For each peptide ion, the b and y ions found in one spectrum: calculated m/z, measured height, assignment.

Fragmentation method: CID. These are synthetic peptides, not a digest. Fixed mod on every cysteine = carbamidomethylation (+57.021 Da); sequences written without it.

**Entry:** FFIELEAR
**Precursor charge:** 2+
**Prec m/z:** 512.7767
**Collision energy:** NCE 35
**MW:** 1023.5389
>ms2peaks
175.119 → 1 <y1>
244.645 → 1 <y4++>
246.156 → 6 <y2>
295.144 → 49 <b2>
309.166 → 1 <y5++>
365.708 → 7 <y6++>
375.199 → 12 <y3>
408.228 → 12 <b3>
439.243 → 2 <y7++>
488.283 → 20 <y4>
537.271 → 9 <b4>
617.325 → 46 <y5>
650.355 → 7 <b5>
730.409 → 100 <y6>
779.397 → 5 <b6>
850.435 → 2 <b7>
877.478 → 4 <y7>

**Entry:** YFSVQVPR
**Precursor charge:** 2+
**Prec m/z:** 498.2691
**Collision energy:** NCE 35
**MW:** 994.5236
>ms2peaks
175.119 → 1 <y1>
250.153 → 1 <y4++>
272.172 → 15 <y2>
299.687 → 1 <y5++>
311.139 → 36 <b2>
343.203 → 1 <y6++>
371.240 → 10 <y3>
398.171 → 7 <b3>
416.737 → 2 <y7++>
598.367 → 8 <y5>
625.298 → 4 <b5>
685.399 → 100 <y6>
724.366 → 7 <b6>
821.419 → 1 <b7>
832.468 → 3 <y7>

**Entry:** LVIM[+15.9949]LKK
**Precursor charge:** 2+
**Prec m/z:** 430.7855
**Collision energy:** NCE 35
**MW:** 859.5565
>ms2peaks
147.113 → 8 <y1>
213.160 → 27 <b2>
275.208 → 2 <y2>
324.709 → 15 <y5++>
326.244 → 2 <b3>
357.733 → 1 <b6++>
374.243 → 9 <y6++>
388.292 → 4 <y3>
473.279 → 7 <b4>
535.327 → 11 <y4>
586.363 → 13 <b5>
648.411 → 100 <y5>
714.458 → 9 <b6>
747.480 → 6 <y6>